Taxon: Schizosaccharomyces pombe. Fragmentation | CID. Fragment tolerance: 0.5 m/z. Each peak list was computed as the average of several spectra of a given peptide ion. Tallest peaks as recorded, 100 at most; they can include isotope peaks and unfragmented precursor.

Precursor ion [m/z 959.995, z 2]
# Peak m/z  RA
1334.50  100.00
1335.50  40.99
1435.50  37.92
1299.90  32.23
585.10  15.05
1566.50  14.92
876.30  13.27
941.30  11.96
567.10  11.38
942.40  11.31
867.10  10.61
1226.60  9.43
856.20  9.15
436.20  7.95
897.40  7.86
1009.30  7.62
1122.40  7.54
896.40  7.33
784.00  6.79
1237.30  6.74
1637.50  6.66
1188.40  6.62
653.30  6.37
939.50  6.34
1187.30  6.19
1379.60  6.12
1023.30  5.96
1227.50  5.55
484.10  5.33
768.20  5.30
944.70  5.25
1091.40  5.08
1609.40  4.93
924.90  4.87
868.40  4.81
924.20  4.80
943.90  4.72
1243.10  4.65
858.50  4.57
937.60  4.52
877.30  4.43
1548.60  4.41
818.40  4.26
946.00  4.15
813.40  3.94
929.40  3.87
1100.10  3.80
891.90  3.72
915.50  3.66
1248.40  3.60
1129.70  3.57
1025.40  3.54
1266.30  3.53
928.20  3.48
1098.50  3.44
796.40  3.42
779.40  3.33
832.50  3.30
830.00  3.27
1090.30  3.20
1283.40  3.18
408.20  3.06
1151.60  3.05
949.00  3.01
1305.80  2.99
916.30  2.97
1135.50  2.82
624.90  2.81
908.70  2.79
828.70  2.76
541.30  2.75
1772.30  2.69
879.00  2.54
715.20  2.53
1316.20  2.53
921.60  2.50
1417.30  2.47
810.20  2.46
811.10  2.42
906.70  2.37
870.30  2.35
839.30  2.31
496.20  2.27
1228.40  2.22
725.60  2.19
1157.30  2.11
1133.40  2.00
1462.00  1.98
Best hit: APLAMTPDLLQDLTEYK
ID confidence: almost certain
Chemical formula: C86H139N19O28S
Explained intensity: 52%
Source protein: Protein sda1 (sda1, Q10342)
Protein's organism: Schizosaccharomyces pombe
Peak labels: y5 = 653.30, y6 = 768.20, y7 = 896.40, y8 = 1009.30, y9 = 1122.40, y10 = 1237.30, y11 = 1334.50, y12 = 1435.50, y13 = 1566.50, y14 = 1637.50, y15^2 = 876.30, b5 = 484.10, b6 = 585.10, b10 = 1023.30, b11 = 1151.60, b12 = 1266.30, b13 = 1379.60, y13-18 = 1548.60, y15-18^2 = 867.10, b6-18 = 567.10, b11-18 = 1133.40, b12-18 = 1248.40, y11 iso1 = 1335.50